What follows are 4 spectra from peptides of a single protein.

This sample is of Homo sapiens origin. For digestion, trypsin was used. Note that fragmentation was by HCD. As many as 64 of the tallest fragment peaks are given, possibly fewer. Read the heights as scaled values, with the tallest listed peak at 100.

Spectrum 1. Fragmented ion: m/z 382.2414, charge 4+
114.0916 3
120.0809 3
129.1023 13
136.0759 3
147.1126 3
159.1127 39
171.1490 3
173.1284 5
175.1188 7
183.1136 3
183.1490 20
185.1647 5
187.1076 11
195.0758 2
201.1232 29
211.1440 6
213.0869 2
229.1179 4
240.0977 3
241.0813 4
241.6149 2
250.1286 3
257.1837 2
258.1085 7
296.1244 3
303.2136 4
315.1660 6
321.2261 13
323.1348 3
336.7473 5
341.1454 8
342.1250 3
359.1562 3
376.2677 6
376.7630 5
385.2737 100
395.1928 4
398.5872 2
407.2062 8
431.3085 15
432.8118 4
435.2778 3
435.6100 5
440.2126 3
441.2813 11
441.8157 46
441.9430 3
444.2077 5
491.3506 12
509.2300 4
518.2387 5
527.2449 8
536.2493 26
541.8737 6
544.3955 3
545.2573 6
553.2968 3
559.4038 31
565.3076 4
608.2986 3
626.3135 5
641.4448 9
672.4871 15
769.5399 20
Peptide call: SVQETVLPIKKRK (near certain)
Marked peaks: {"129.10": "y(1)-18", "147.11": "y(1)", "159.11": "a(2)", "173.13": "TV-28 internal", "183.11": "TV-18 internal", "183.15": "LP-28 internal", "187.11": "b(2)", "201.12": "TV internal", "211.14": "LP internal", "240.10": "QE-18 internal", "257.18": "y(6)(3+)", "258.11": "QE internal", "303.21": "y(2)", "315.17": "b(3)", "336.75": "y(5)(2+)", "341.15": "QET-18 internal", "359.16": "QET internal", "376.76": "y(6)-17(2+)", "385.27": "y(6)(2+)", "431.31": "y(3)", "441.82": "y(7)(2+)", "444.21": "b(4)", "491.35": "y(8)(2+)", "527.24": "b(5)-18", "541.87": "y(9)(2+)", "545.26": "b(5)", "559.40": "y(4)", "626.31": "b(6)-18", "672.49": "y(5)", "769.54": "y(6)"}

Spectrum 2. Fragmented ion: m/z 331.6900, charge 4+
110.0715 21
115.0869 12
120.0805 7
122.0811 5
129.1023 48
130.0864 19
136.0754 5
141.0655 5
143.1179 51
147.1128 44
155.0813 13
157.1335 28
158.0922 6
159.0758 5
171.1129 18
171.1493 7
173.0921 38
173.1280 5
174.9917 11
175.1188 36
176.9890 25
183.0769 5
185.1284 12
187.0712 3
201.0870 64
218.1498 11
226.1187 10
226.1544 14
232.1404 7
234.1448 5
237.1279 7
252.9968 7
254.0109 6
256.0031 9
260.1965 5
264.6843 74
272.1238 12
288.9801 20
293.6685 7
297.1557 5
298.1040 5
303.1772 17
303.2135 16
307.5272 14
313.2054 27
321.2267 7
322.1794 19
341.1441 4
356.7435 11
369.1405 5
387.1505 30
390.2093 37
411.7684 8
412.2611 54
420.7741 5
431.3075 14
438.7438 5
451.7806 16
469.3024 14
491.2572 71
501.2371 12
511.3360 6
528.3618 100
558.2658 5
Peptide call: AEADPQAIPKKR (near certain)
Marked peaks: {"157.13": "AI-28 internal", "158.09": "y(1)-17", "159.08": "AD-28 internal", "173.09": "a(2)", "175.12": "y(1)", "183.08": "b(2)-18", "185.13": "AI internal", "187.07": "AD internal", "201.09": "b(2)", "226.12": "PQ internal", "226.15": "PK internal", "264.68": "y(4)(2+)", "272.12": "b(3)", "297.16": "PQA internal", "303.21": "y(2)", "313.21": "y(8)(3+)", "321.23": "y(5)(2+)", "341.14": "DPQ internal", "356.74": "y(6)(2+)", "369.14": "b(4)-18", "387.15": "b(4)", "412.26": "y(7)-17(2+)", "420.77": "y(7)(2+)", "431.31": "y(3)", "469.30": "y(8)(2+)", "511.34": "y(4)-17", "528.36": "y(4)"}

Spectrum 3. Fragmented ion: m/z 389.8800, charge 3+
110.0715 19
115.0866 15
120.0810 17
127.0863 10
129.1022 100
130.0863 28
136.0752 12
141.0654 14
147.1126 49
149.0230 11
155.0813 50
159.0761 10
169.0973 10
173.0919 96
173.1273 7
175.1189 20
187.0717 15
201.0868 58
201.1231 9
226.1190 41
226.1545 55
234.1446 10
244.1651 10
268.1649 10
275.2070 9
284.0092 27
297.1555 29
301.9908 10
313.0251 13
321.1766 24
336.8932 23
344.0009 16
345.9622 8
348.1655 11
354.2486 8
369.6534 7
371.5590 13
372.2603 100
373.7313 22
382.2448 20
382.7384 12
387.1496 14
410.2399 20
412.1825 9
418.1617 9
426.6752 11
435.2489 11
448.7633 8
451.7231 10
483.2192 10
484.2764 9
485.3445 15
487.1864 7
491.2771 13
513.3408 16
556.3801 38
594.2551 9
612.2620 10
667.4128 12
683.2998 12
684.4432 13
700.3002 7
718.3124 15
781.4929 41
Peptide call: AEADPQAIPKK (very likely)
Marked peaks: {"129.10": "y(1)-18", "130.09": "y(1)-17", "147.11": "y(1)", "173.09": "a(2)", "201.09": "b(2)", "275.21": "y(2)", "297.16": "PQA internal", "354.25": "y(3)-18", "372.26": "y(3)", "382.74": "y(7)-17(2+)", "387.15": "b(4)", "410.24": "PQAI internal", "412.18": "ADPQ internal", "448.76": "y(8)(2+)", "485.34": "y(4)", "556.38": "y(5)", "594.26": "b(6)-18", "612.26": "b(6)", "667.41": "y(6)-17", "683.30": "b(7)", "684.44": "y(6)", "781.49": "y(7)"}

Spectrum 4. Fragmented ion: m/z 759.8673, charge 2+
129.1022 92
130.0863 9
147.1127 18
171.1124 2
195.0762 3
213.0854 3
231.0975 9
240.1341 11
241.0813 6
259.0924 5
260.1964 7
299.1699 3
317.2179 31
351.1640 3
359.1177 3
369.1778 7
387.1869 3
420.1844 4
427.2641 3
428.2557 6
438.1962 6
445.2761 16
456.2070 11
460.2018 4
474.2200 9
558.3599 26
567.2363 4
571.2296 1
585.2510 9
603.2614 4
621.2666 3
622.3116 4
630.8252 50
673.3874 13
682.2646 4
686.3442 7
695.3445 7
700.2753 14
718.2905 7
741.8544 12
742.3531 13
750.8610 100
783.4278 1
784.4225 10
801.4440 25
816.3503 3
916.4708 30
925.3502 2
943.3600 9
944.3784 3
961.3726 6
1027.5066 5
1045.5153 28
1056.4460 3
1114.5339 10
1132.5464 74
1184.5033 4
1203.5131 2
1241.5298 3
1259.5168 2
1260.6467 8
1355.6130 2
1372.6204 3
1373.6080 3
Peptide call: EEKSEDQDLQGLK (near certain)
Marked peaks: {"129.10": "y(1)-18", "130.09": "y(1)-17", "147.11": "y(1)", "171.11": "GL internal", "231.10": "a(2)", "241.08": "b(2)-18", "259.09": "b(2)", "260.20": "y(2)", "299.17": "LQG internal", "317.22": "y(3)", "359.12": "DQD internal", "369.18": "b(3)-18", "387.19": "b(3)", "427.26": "y(4)-18", "445.28": "y(4)", "456.21": "b(4)-18", "460.20": "KSED internal", "474.22": "b(4)", "558.36": "y(5)", "585.25": "b(5)-18", "603.26": "b(5)", "621.27": "b(11)-18(2+)", "622.31": "y(11)-17(2+)", "630.83": "y(11)(2+)", "673.39": "y(6)", "686.34": "y(12)-18(2+)", "695.34": "y(12)(2+)", "700.28": "b(6)-18", "718.29": "b(6)", "750.86": "prec-18(2+)", "783.43": "y(7)-18", "784.42": "y(7)-17", "801.44": "y(7)", "916.47": "y(8)", "943.36": "b(8)-18", "961.37": "b(8)", "1027.51": "y(9)-18", "1045.52": "y(9)", "1056.45": "b(9)-18", "1114.53": "y(10)-18", "1132.55": "y(10)", "1184.50": "b(10)-18", "1241.53": "b(11)-18", "1260.65": "y(11)", "1372.62": "b(12)"}

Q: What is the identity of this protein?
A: Methyl-CpG-binding protein 2 (MECP2, P51608).

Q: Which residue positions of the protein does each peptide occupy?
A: EEKSEDQDLQGLK (10-22), AEADPQAIPKK (257-267), AEADPQAIPKKR (257-268), SVQETVLPIKKRK (295-307).

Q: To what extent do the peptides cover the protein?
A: 38 of 486 residues; coverage 8%.